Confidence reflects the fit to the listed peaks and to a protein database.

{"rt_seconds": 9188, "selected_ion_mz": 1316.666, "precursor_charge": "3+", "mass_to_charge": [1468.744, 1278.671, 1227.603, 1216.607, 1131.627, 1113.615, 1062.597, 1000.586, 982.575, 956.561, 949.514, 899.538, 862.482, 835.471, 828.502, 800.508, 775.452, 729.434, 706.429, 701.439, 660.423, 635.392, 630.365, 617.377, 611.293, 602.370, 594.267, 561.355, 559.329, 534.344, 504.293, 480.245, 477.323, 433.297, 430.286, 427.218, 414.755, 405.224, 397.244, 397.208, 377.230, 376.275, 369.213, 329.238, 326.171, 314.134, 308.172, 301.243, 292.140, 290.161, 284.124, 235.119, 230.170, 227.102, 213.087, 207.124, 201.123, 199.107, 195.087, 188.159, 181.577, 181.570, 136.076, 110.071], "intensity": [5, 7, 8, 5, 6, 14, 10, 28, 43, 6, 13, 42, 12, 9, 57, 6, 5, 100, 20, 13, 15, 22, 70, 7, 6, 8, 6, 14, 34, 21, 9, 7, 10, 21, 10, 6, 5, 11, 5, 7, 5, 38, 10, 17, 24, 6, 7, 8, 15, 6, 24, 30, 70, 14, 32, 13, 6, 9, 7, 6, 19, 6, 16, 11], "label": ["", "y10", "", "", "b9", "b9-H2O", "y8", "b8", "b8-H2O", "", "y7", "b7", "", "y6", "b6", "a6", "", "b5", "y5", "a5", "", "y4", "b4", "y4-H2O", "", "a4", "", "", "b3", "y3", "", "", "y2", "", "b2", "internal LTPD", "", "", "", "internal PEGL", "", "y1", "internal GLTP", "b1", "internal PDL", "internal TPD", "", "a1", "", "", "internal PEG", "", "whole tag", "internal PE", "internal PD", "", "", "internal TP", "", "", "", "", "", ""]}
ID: [+229.1629]-VTEAVVATMPEGLTPDLVQEAC[+57.0215]ESELNEATGTK[+229.1629] (secure)
Modifications: a TMT 6/10/11-plex tag on the N-terminus, carbamidomethylation on C22 and a TMT 6/10/11-plex tag on K33
Formula: C162[13C]8H281N39[15N]2O61S2
Calculated monoisotopic mass: 3946.9797 Da
Order not shown by the fragments: P10-E23, S24-E25

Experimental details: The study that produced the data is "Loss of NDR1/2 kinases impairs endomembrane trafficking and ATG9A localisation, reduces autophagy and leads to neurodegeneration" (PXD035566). This sample is of Mus musculus origin. Conditions of this sample: strain: C57BL/6J background; material: hippocampus; time: postnatal day 20; extract: total proteome (phospho-enrichment flow-through), high-pH reversed-phase fraction; tmt mix: 5 control and 5 Ndr1/2 double knockout hippocampi; fraction: high-pH fraction 4. Digestion: trypsin. Instrument: Orbitrap Eclipse (fragmentation by HCD).